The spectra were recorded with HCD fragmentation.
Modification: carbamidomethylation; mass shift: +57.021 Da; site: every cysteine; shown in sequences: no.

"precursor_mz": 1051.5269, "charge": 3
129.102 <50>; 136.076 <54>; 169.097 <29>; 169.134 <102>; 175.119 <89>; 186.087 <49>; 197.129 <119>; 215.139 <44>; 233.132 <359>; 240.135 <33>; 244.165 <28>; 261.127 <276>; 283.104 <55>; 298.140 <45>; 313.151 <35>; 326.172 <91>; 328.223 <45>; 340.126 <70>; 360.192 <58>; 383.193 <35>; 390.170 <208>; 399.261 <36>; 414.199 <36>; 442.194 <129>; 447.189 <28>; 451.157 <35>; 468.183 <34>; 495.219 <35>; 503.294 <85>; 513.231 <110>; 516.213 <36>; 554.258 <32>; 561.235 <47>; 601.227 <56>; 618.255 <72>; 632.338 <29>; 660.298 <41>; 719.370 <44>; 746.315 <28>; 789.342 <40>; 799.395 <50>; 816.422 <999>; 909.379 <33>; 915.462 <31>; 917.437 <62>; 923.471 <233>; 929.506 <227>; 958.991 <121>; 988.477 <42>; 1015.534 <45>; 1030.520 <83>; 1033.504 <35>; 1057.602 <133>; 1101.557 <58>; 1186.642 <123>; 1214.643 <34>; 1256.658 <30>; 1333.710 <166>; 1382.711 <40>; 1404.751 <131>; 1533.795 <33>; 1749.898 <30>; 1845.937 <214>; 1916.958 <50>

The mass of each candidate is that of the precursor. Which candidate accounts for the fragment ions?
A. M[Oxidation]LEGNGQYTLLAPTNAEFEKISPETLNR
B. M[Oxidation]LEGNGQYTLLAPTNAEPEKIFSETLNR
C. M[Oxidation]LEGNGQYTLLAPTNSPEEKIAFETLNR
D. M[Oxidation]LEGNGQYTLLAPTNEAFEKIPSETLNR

D, M[Oxidation]LEGNGQYTLLAPTNEAFEKIPSETLNR.

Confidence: 0.99
Assignments: 816.422 y7; 233.132 a2; 261.127 b2; 923.471 y16 2+; 929.506 y8; 1845.937 y16; 390.170 b3; 1333.710 y11; 1057.602 y9; 1404.751 y12; 442.194 int. PTNE; 1186.642 y10; 958.991 y17 2+; 197.129 b2-CH4SO; 513.231 int. PTNEA; 326.172 b3-CH4SO; 175.119 y1; 503.294 y4; 618.255 b6; 360.192 y6 2+; 601.227 b6-NH3; 136.076 imm Y; 799.395 y7-NH3; 1916.958 y17; 186.087 int. GQ; 561.235 b5; 1015.534 y18 2+; 328.223 int. TLL; 215.139 int. TL; 719.370 y6; 660.298 int. PTNEAF; 414.199 int. LEGN; 399.261 int. TLLA; 383.193 b4-CH4SO; 313.151 int. PTN; 1533.795 y13; 909.379 b8; 554.258 b6-CH4SO; 169.097 int. AP; 632.338 y5; 447.189 b4; 746.315 b7